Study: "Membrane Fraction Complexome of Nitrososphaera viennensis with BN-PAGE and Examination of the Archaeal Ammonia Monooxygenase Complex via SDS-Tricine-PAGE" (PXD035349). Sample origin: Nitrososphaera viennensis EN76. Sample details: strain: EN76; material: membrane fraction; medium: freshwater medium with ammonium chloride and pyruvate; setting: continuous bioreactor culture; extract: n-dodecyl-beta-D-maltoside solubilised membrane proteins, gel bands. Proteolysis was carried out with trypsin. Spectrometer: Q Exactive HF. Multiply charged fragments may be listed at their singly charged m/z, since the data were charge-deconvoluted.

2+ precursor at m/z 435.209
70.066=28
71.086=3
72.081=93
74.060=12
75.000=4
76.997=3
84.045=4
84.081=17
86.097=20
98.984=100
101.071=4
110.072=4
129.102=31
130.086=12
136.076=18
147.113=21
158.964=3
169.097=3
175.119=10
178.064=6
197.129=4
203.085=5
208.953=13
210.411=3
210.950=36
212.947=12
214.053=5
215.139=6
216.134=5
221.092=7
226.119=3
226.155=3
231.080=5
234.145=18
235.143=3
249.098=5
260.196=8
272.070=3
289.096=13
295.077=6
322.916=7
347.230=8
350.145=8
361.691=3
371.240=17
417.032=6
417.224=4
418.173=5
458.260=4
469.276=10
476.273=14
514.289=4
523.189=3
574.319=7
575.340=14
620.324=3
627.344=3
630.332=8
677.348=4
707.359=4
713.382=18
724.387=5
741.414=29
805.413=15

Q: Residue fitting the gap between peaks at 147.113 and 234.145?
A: Subtraction gives 87.032, which matches the residue mass of serine (S) (87.032).

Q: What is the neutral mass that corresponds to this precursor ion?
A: 868.403 Da, found by subtracting 1.00728 from the m/z and multiplying the difference by 2.

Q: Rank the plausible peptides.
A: M[Oxidation]M[Oxidation]VEISK
Confidence in the match: confident, 99%
Also possible: none

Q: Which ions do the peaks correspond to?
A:
72.081,Imm-V
129.102,y1-H2O
147.113,y1
86.097,Imm-L/I
234.145,y2
84.081,Imm-K-NH3
575.340,y5
476.273,y4
130.086,y1-NH3
347.230,y3
295.077,b2
216.134,y2-H2O
231.080,b2-CH4SO
458.260,y4-H2O
84.045,Imm-E-H2O
523.189,b4
361.691,y6^2

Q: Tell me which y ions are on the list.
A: y1, y2, y3, y4, y5 and y6.

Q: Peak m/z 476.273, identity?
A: m/z 476.273 is assigned as y4, that is, the last 4 residues (EISK), charge 1+.

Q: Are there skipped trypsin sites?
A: None.